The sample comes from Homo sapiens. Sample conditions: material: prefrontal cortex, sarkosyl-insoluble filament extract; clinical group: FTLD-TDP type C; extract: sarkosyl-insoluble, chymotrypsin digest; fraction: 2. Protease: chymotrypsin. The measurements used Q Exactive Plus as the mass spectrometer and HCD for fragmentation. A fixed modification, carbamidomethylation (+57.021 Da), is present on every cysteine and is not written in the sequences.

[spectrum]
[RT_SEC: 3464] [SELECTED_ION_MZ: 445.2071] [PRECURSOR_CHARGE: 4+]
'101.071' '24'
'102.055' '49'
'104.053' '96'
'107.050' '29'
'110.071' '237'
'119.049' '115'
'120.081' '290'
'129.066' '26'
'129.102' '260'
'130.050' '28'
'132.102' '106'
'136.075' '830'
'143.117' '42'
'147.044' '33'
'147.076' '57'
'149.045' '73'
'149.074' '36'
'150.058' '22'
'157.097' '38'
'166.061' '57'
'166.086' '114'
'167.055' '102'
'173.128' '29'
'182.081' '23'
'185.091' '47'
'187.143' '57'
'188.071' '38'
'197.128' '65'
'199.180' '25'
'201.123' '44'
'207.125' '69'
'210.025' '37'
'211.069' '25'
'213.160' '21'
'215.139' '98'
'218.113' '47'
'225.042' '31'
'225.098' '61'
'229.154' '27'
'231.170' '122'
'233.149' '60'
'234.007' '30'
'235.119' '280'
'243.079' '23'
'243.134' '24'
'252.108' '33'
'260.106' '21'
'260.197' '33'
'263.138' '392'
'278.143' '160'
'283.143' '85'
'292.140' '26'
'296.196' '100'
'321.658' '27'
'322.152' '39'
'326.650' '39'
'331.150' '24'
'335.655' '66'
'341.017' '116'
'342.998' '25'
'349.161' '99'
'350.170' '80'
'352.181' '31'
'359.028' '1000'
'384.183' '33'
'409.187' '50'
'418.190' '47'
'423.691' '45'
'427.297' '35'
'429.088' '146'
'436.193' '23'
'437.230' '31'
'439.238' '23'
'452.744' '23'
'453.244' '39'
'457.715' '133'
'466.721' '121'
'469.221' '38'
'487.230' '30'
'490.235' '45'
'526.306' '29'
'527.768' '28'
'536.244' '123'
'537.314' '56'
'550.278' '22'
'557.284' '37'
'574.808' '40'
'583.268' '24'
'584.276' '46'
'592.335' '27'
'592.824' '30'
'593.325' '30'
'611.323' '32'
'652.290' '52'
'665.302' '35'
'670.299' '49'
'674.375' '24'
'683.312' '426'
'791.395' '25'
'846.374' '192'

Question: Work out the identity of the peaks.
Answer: {"110.071": "Imm-H", "120.081": "Imm-F", "136.075": "Imm-Y", "166.086": "y1", "263.138": "y2", "283.143": "a2", "322.152": "internal PHS", "349.161": "internal PHN", "350.170": "y3", "409.187": "y7-H2O^2", "418.190": "y7^2", "423.691": "b6^2", "436.193": "internal NPHS", "457.715": "y8-H2O^2", "466.721": "y8^2", "469.221": "y4-H2O", "487.230": "y4", "536.244": "internal RYTD", "583.268": "internal PHNPH", "584.276": "y5", "670.299": "internal PHNPHS", "846.374": "b6"}

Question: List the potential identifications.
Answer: YFRYTDPHNPHSPF
Estimated confidence: very strong
Close rivals: none

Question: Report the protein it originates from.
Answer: Leucine--tRNA ligase, mitochondrial (LARS2, Q15031), residues 530 to 543.

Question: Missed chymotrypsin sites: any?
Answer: Number missed: 3, directly after Y1, F2 and Y4.

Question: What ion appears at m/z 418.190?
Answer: Peak m/z 418.190 -> y7^2: the last 7 residues (HNPHSPF), charge 2+.